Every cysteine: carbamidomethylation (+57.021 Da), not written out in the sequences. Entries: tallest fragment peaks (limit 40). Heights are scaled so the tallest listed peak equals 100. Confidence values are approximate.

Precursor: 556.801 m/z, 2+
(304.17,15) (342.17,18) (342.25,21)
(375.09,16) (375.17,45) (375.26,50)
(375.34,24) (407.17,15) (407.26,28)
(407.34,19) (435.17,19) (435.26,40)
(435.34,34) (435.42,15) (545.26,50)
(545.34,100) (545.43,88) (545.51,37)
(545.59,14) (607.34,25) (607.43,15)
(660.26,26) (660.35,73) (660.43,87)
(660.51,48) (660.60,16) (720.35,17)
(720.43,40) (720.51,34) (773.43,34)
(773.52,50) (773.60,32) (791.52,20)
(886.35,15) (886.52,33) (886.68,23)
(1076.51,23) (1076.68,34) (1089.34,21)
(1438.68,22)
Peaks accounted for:
304.17 → y2
375.26 → y3
435.26 → b4-H2O
545.34 → y5
607.34 → b6-H2O
660.43 → y6
720.43 → b7-H2O
773.52 → y7
791.52 → b8-H2O
886.52 → y8
Proposed sequence: EPILDGLAER, probability 0.99
Modified residues: none
Formula: C48H81N13O17
Monoisotopic mass: 1111.5873 Da
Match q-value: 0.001
Source protein: Acetate kinase (ackA, Q6MTX5)
Location: 24-33
Precursor neutral mass: 1111.587 Da
Peptide ends: one end was not made by the enzyme

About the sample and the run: Organisms in this study: Mycoplasmoides genitalium G37 and Mycoplasma mycoides subsp. capri str. GM12. The study tests whether the surface protein hexosylation system, which uses hexoses cleaved from exogenous oligosaccharides, is conserved in minimal-genome mycoplasmas, including the synthetic minimal bacterium JCVI-Syn3A. Membrane-enriched proteins were digested and analysed by LC-MS/MS to find hexosylated peptides and sites. Experimental condition: strain: JCVI-Syn3A; material: membrane-enriched cell fraction; genotype: synthetic minimal genome; medium: SP4 medium with 3 mg/mL maltose; time: stationary phase; extract: trypsin/Lys-C digest, C18 cleanup. The peptides result from digestion with trypsin. Measurements were performed with LTQ Orbitrap Velos Pro as the instrument. The fragment scans are low resolution (about ±0.5 m/z).